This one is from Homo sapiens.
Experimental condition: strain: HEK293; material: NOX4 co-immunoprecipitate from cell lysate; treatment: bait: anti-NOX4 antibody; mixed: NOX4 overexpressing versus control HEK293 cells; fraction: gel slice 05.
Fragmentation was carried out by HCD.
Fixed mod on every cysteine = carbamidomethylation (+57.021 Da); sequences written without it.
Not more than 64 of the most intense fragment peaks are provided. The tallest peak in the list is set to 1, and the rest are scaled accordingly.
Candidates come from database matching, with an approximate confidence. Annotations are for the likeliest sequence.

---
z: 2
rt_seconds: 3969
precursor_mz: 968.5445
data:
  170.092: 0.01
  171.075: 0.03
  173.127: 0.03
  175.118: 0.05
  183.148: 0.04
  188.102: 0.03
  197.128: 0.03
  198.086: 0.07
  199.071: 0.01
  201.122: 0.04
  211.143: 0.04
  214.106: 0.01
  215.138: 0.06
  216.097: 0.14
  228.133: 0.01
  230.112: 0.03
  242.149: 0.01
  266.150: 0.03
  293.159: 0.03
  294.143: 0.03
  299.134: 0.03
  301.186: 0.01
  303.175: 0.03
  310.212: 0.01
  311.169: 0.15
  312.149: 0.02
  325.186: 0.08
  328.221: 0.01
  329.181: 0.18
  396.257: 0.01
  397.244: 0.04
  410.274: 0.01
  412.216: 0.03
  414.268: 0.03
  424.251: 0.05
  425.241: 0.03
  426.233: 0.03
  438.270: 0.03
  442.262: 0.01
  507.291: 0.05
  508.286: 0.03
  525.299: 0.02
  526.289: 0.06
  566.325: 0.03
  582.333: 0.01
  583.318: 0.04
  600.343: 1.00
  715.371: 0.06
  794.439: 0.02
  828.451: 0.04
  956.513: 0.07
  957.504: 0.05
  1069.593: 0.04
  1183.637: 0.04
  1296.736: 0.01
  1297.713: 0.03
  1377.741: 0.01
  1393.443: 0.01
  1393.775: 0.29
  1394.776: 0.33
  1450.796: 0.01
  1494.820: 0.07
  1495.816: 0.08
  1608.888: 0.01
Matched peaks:
175.118,y_1 +R
303.175,y_2 +Q
600.343,y_5 +PSI
715.371,y_6 +D
828.451,y_7 +I
956.513,y_8 +Q
1069.593,y_9 +L
1183.637,y_10 +N
1393.775,y_12 +PL
1494.820,y_13 +T
216.097,b_2 +QS
329.181,b_3 +L
442.262,b_4 +L
582.333,y_5-H2O
583.318,y_5-NH3
198.086,b_2-H2O
199.071,b_2-NH3
311.169,b_3-H2O
424.251,b_4-H2O
425.241,b_4-NH3
525.299,b_5-H2O
526.289,b_5-NH3
188.102,a_2
301.186,a_3
414.268,a_4
173.127,internal-SL-CO
183.148,internal-PL-CO
197.128,internal-LT-H2O
201.122,internal-SL
211.143,internal-PL
215.138,internal-LT
228.133,internal-LN
242.149,internal-LQ
310.212,internal-LLT-H2O
325.186,internal-PLN
328.221,internal-LLT
426.233,internal-TPLN
438.270,internal-PLNL
566.325,internal-PLNLQ
1394.776,y_12+i
1495.816,y_13+i
Best match: QSLLTPLNLQIDPSIQR - confident, 99%
Explained intensity: 86% | Protein match: Keratin, type II cytoskeletal 5 (KRT5, P13647) | Taxon: Homo sapiens | Precursor neutral mass: 1935.074 Da